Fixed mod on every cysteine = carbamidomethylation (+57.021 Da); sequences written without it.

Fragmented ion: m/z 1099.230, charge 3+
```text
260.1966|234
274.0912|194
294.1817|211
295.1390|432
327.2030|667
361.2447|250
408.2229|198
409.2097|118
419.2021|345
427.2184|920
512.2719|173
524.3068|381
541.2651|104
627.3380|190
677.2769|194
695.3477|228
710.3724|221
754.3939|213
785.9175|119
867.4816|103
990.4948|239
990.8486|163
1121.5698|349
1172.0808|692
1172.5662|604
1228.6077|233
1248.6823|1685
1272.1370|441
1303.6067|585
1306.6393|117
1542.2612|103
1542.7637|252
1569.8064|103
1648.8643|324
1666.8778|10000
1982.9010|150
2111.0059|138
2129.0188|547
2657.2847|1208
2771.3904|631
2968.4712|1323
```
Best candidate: IVNPTLDSLTLEW(+31.99)DPPSHPNGILTEYTLK (prob. 0.85)
Modifications: dioxidation on W13
Chemical formula: C149H231N35O49
Theoretical neutral mass: 3294.6660 Da
Share of listed intensity explained: 72%
Bond coverage: 13 of 28
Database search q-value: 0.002
Precursor neutral mass: 3294.668 Da
Order not shown by the fragments: I1-V2, P4-T5, L6-D7, S8-L9, T10-L11, E12-D14, P15-H18, P19-I22, T24-E25, L28-K29
Fragment ions: y2 (260.1966), b3 (327.2030), y3 (361.2447), int PPSH (419.2021), int PTLD (427.2184), y4 (524.3068), int PTLDSL (627.3380), y6 (754.3939), y7 (867.4816), y26 3+ (990.4948), y20 2+ (1172.0808), y11 (1248.6823), y22 2+ (1272.1370), y27 2+ (1542.2612), y27 2+ isotope (1542.7637), y15-H2O (1648.8643), y15 (1666.8778), y18-H2O (2111.0059), y18 (2129.0188), y24 (2771.3904)

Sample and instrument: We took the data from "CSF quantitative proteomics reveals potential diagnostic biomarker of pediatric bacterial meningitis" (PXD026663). This one is from Homo sapiens. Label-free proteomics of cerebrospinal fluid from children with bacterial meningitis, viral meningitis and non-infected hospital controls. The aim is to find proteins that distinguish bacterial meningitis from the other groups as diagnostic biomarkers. Experimental condition: material: cerebrospinal fluid. Protein digestion was performed with trypsin. Measured on Q Exactive. Fragment peaks have been charge-reduced to 1+ wherever their charge could be determined.